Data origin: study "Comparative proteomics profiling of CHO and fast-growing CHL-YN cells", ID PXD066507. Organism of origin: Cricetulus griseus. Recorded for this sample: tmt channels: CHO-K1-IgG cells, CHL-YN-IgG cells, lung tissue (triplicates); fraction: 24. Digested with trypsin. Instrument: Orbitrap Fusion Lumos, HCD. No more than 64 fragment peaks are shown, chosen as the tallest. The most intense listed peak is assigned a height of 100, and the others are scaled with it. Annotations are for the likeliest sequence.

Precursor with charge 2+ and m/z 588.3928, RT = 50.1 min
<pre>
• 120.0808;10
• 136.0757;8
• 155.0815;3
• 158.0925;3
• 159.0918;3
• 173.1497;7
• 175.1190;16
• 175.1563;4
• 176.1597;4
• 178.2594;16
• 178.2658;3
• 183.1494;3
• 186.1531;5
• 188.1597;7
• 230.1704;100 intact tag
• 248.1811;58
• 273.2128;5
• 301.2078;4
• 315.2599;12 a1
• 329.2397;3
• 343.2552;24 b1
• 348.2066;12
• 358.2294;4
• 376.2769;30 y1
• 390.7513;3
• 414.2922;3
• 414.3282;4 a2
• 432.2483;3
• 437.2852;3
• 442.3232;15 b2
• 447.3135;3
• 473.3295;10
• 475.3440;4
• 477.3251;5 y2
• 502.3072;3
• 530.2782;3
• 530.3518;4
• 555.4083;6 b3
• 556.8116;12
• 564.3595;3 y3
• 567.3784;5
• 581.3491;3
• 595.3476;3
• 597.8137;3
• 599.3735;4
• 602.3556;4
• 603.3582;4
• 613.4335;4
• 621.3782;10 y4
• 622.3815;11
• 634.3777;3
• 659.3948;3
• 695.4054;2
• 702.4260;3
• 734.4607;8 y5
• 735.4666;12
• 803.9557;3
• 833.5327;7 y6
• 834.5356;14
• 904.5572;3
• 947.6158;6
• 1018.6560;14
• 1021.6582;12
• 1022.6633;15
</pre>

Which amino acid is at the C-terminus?
K, that is, lysine.

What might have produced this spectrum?
[TMT6plex]-LVIGSTK[TMT6plex]
How sure: 0.99

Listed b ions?
b1, b2 and b3.